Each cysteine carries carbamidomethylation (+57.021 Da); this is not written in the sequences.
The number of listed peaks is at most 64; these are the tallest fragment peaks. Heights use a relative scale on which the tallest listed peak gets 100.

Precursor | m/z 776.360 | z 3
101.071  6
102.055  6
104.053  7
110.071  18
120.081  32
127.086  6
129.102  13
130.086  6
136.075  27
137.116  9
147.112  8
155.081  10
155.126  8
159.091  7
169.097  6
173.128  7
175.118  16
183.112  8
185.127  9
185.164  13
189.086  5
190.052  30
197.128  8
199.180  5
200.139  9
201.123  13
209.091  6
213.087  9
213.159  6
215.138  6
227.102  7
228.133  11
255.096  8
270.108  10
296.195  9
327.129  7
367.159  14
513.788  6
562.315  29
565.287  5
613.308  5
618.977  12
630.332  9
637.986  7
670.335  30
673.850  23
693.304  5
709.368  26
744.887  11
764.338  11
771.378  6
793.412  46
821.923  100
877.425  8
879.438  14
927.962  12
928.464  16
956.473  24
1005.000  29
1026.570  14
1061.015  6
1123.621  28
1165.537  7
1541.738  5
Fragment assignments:
- 175.118: y1
- 565.287: y4
- 630.332: y11²⁺
- 673.850: y12²⁺
- 709.368: y13²⁺
- 744.887: y14²⁺
- 793.412: y15²⁺
- 821.923: y16²⁺
- 879.438: y17²⁺
- 927.962: y18²⁺
- 956.473: y19²⁺
- 637.986: y19³⁺
- 1005.000: y20²⁺
- 670.335: y20³⁺
- 190.052: b1
- 1061.015: y21-NH3²⁺
- 255.096: b2-CH4SO
- 127.086: internal PG-CO
- 155.081: internal PG
- 169.097: internal PA
- 185.127: internal AI
- 209.091: internal EP-H2O
- 213.087: internal PD
- 227.102: internal EP
- 270.108: internal GPD
- 327.129: internal GPDG
- 367.159: internal PGPD
- 102.055: imm E
- 104.053: imm M
- 120.081: imm F
- 159.091: imm W
- 928.464: y18²⁺ 13C
Putative peptide: (ac)-M(ox)EPGPDGPAASGPAAIREGWFR, probable
Chemical formula: C102H151N29O32S | Theoretical neutral mass: 2326.0801 Da | Explained intensity: 62% | Protein: Spermidine synthase (SRM, P19623) | Protein's organism: Homo sapiens | Observed mass: 2326.058 Da

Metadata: Species sampled: Homo sapiens. Experimental condition: strain: HEK293; material: cells; extract: total proteome; method: SILAC labelling; fraction: 09. Digestion of the proteins employed trypsin. For these spectra the fragmentation method was HCD.